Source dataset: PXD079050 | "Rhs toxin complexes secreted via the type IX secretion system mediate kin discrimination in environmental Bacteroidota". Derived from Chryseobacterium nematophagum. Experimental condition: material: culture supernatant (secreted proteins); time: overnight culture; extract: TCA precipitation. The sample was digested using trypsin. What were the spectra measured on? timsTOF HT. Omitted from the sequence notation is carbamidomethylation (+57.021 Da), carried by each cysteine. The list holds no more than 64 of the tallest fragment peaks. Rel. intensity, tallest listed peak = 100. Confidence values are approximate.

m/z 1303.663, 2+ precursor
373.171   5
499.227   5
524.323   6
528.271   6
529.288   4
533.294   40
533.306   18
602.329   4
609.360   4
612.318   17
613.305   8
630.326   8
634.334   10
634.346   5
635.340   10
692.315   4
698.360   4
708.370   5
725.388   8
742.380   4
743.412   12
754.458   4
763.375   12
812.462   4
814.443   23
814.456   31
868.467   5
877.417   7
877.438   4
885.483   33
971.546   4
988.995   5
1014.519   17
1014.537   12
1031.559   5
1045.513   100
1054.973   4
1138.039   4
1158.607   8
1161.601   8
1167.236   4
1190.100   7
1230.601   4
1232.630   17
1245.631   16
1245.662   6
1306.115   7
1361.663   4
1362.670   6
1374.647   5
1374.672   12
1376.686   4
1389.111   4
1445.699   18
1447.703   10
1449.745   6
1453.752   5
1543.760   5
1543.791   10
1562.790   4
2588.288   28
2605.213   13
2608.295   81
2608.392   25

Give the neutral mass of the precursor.
Taking the proton mass 1.00728 off the m/z and then multiplying by 2 gives 2605.311 Da.

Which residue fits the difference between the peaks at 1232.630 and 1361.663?
The gap comes to 129.033. The residue that fits is glutamine (Q) with deamidation, residue mass 129.043.

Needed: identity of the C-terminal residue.
Lysine, symbol K.

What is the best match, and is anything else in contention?
MVNATLLAAEFAQ(+0.98)SLPANETPSTTK (firm, 99%)

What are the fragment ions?
- 1045.513: y10
- 533.294: y5
- 885.483: b9
- 814.443: b8
- 1445.699: y14
- 612.318: b6-H2O
- 1232.630: b12
- 1245.631: y12
- 743.412: b7
- 1014.537: b10
- 1374.672: y13
- 763.375: y7
- 1543.791: b15-H2O
- 1158.607: y11
- 630.326: b6
- 725.388: b7-H2O
- 1161.601: b11
- 613.305: b6-NH3
- 877.417: y8
- 1362.670: b13 13C
- 868.467: b9-NH3
- 634.346: y6
- 988.995: y19++
- 499.227: b5-H2O
- 1361.663: b13
- 602.329: a6

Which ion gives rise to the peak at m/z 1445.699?
m/z 1445.699 corresponds to y14, i.e. the last 14 residues (AQSLPANETPSTTK), charge 1+.

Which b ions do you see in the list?
b6, b7, b8, b9, b10, b11, b12 and b13.